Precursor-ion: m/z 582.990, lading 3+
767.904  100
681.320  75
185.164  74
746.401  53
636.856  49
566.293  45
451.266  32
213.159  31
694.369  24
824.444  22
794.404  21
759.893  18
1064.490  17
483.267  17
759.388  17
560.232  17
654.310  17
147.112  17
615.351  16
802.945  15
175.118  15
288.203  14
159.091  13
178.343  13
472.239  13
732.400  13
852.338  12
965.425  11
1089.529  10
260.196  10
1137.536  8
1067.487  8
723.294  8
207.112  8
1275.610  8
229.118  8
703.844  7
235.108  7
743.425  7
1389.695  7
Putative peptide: VLFDSRPK[Carbamyl]VSEWIK (confidence 0.30); something unlisted (confidence 0.70)
Fragment matches:
147.112	y1
260.196	y2
636.856	y10++
694.369	y11++
767.904	y12++
824.444	y13++
213.159	b2
759.388	y12-NH3++
185.164	a2
159.091	W immonium
759.893	y12-NH3++ isotope

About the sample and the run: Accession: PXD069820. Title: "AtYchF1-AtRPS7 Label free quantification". The sample is from Arabidopsis thaliana. Experimental condition: material: whole seedlings; time: 11 days old. Protease for the digest: trypsin. MS instrument: Orbitrap Fusion Lumos | fragmentation: HCD.